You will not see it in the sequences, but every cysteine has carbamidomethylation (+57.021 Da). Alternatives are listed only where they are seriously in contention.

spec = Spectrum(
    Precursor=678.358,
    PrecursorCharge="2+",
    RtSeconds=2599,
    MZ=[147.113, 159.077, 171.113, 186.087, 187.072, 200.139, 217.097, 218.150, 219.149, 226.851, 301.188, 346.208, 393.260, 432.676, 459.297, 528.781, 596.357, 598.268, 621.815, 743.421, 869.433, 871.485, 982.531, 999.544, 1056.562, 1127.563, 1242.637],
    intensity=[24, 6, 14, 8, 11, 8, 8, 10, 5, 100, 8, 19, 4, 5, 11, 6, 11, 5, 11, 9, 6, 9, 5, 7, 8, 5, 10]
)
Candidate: IGEGQQFHLGAAK
Assignment confidence: 99%
Mods: none
Formula: C60H94N18O18
Share of listed intensity explained: 55%
Bond coverage: 11 of 12
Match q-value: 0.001
Order not shown by the fragments: G10-A11
Matched peaks: y1 (147.113), y4 (346.208), b2 (171.113), y5 (459.297), y6 (596.357), y12 2+ (621.815), int GE (187.072), y12 (1242.637), y2 (218.150), y7 (743.421), y8 (871.485), y2-H2O (200.139), y10 (1056.562), int GQ (186.087), y9 (999.544), int GE-CO (159.077), y10 2+ (528.781)

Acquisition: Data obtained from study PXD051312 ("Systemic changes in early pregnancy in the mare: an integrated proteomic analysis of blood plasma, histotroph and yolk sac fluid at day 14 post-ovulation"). The origin of the sample is Equus caballus. Plasma lysed in Na2CO3 with inhibitors, sonicated, urea/thiourea denatured, reduced (DTT), alkylated (iodoacetamide), Lys-C/trypsin digested, lipids precipitated with formic acid, desalted; processed in batches of 12; LC-MS/MS on Orbitrap (Exactive Plus / Exploris 480). Conditions of this sample: health: non-pregnant; time: day 14 post-ovulation. The digestion used trypsin. MS2 fragmentation method: HCD.